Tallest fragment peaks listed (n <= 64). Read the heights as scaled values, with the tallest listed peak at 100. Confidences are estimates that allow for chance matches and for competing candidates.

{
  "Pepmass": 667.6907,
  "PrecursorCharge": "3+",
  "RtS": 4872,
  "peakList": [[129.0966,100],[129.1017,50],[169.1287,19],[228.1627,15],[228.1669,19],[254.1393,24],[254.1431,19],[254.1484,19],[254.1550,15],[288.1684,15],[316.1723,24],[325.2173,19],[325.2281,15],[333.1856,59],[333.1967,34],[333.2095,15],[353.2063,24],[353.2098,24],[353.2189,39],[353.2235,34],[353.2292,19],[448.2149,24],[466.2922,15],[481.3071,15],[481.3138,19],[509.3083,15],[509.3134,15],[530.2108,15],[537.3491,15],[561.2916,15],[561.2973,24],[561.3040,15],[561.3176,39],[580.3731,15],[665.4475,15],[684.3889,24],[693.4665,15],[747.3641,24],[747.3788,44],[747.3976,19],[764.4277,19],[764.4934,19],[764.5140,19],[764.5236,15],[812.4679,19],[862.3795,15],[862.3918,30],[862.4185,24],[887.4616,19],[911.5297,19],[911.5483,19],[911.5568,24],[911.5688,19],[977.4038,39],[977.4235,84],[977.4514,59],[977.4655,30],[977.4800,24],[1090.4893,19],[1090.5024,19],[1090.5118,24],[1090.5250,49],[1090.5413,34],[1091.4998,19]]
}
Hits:
1) VKPVGVLAM(+15.99)IDDGELDWK (confident, 99%)
Mass error: +10.7 ppm
Share of listed intensity explained: 30%
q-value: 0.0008
From protein: Soluble inorganic pyrophosphatase 1, chloroplastic (ppa1, Q93Y52)
Protein's organism: Chlamydomonas reinhardtii
Stretches of unproven order: V1-K2, V4-G5, G13-E14, W17-K18
Ion assignments:
129.1017 → y1-H2O
228.1669 → b2
254.1484 → internal PVG
325.2281 → b3
333.1967 → y2
353.2189 → internal PVGV
448.2149 → y3
481.3138 → b5
561.3040 → y4
561.3176 → b11-H2O++
580.3731 → b6
693.4665 → b7
747.3641 → y6
764.4934 → b8
862.3918 → y7
911.5297 → b9
977.4235 → y8
1090.5024 → y9

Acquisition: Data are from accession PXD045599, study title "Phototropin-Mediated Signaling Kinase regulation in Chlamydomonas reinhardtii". Biological source: Chlamydomonas reinhardtii. The enzyme used for digestion was trypsin. Note that the instrument was TripleTOF 5600.